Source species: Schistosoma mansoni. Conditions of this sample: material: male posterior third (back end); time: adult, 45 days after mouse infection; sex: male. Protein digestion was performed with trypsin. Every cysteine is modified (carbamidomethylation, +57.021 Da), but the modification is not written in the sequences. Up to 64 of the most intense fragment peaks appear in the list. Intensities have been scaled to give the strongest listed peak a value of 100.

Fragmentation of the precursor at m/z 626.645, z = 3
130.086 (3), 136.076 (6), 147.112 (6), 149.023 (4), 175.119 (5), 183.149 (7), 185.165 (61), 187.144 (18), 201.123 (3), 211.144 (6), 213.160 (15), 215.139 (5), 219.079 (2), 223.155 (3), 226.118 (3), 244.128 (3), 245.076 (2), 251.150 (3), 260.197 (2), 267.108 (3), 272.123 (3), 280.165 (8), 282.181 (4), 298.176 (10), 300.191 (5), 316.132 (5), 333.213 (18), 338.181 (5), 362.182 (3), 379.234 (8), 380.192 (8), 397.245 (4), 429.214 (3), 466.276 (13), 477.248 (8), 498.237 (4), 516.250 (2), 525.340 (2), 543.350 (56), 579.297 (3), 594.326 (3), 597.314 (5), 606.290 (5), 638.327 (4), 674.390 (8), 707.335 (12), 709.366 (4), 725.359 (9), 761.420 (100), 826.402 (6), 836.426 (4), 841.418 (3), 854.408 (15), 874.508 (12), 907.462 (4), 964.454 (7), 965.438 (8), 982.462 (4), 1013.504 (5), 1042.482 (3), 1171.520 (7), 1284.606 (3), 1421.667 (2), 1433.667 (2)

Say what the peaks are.
y1-NH3 at 130.086, Y immonium at 136.076, y1 at 147.112, a2 at 187.144, b2 at 215.139, y3 at 466.276, b5 at 594.326, y5 at 638.327, y6 at 725.359, y7 at 826.402, y9 at 1042.482, y10 at 1171.520, y11 at 1284.606, y12 at 1421.667

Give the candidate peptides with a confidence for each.
* TLLEHIESETSGDYRK, probability 99%

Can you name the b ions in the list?
b2 and b5.

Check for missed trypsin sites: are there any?
Missed cleavages: 1; C-terminal to R15.

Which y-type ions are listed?
y1, y3, y5, y6, y7, y9, y10, y11 and y12.

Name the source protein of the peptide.
Annexin B22 (Smp_074150, C4QH88), residues 261 to 276; it is shared, with other genes numbering 1.